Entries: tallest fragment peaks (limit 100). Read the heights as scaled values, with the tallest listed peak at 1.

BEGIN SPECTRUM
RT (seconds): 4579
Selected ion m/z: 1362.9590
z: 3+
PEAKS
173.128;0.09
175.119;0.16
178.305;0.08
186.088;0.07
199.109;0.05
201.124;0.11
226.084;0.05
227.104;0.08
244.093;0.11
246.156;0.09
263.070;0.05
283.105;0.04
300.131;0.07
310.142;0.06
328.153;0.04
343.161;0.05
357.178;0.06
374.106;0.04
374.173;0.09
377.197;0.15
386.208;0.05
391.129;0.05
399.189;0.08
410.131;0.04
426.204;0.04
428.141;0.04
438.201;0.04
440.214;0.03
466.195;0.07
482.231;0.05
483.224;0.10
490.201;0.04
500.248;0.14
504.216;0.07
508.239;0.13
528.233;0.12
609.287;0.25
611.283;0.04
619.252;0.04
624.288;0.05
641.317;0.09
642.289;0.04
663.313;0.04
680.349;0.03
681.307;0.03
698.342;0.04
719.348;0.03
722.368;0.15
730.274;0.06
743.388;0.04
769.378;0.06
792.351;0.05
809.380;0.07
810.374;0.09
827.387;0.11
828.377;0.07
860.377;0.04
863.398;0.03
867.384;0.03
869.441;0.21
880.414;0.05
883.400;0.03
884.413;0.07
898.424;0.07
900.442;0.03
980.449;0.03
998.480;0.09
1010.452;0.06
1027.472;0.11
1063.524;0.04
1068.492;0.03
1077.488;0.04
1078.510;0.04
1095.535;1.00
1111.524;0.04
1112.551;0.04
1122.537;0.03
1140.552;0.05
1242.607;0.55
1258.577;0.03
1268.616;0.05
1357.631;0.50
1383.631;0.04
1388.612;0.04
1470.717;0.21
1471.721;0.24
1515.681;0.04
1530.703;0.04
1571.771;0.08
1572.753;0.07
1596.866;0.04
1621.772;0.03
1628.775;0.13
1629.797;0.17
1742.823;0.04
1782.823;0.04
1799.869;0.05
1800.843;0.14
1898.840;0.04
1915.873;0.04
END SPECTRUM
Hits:
1. SLGQNPTEAELQDM(ox)INEVDADGNGTIDFPEFLTMMAR isolated at M+1 | strong
Molecular formula: C172H269N45O64S3
Calculated monoisotopic mass: 4084.8340 Da
Explained intensity: 76%
Bond coverage: 26 of 36
Precursor neutral mass: 4085.855 Da (M+1 peak)
Order taken from the database: S1-L2, G3-Q4, P6-T7, M14-D21
What each peak is: 173.128 a2 | 175.119 y1 | 186.088 int GQ | 199.109 int PT | 201.124 b2 | 227.104 int PE | 244.093 int QD | 246.156 y2 | 263.070 int DM(ox) | 300.131 int GQN | 310.142 int PTE-H2O | 328.153 int PTE | 343.161 int NEV | 357.178 int LQD | 374.173 int FPE | 377.197 y3 | 386.208 b4 | 391.129 int QDM(ox) | 399.189 int PTEA | 482.231 b5-H2O | 483.224 b5-NH3 | 490.201 int DM(ox)IN | 500.248 b5 | 504.216 int LQDM(ox) | 508.239 y4 | 528.233 int PTEAE | 609.287 y5 | 641.317 int PTEAEL | 680.349 b7-H2O | 698.342 b7 | 719.348 int PEFLTM | 722.368 y6 | 809.380 b8-H2O | 810.374 b8-NH3 | 827.387 b8 | 863.398 y15-NH3++ | 869.441 y7 | 880.414 b9-H2O | 898.424 b9 | 900.442 y16++ | 998.480 y8 | 1010.452 b10-NH3 | 1027.472 b10 | 1078.510 y9-NH3 | 1095.535 y9 | 1122.537 b11-H2O | 1140.552 b11 | 1242.607 y10 | 1268.616 b12 | 1357.631 y11 | 1383.631 b13 | 1470.717 y12 | 1471.721 y12 iso1 | 1571.771 y13 | 1628.775 y14 | 1742.823 y15 | 1782.823 y16-NH3 | 1799.869 y16

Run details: Proteins were cut into peptides with trypsin. Spectra from Orbitrap Fusion Lumos.